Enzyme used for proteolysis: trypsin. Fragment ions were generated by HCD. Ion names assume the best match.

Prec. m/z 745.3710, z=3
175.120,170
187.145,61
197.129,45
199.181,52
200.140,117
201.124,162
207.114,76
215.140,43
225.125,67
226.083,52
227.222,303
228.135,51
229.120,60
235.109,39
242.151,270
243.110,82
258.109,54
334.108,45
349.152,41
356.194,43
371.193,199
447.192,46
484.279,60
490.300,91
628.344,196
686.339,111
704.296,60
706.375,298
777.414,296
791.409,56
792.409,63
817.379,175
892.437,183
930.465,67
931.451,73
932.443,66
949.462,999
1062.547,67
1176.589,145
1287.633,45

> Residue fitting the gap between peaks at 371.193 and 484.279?
It works out to 113.086, which fits leucine or isoleucine (L/I) (residue mass 113.084).

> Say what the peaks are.
175.120 (y1 +R), 490.300 (y4 +TTL), 706.375 (y6 +SE), 777.414 (y7 +A), 892.437 (y8 +N(deam)), 949.462 (y9 +G), 1062.547 (y10 +I), 1176.589 (y11 +N), 242.151 (b2 +LQ), 371.193 (b3 +E), 484.279 (b4 +I), 686.339 (b6 +SD), 817.379 (b7 +M), 930.465 (b8 +L), 931.451 (y9-H2O), 1287.633 (y12-NH3), 225.125 (b2-NH3), 187.145 (internal TL-CO), 197.129 (internal TL-H2O), 200.140 (internal NI-CO), 201.124 (internal IS), 215.140 (internal TL), 228.135 (internal NI), 243.110 (internal QN), 258.109 (internal QE), 334.108 (internal SDM), 356.194 (internal LQN), 447.192 (internal ISDM)

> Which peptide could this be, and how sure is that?
LQEISDMLQNIGN(deam)ASETTLR
Probability correct: 0.99

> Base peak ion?
Peak at m/z 949.462, assigned y9: the last 9 residues (GNASETTLR), charge 1+.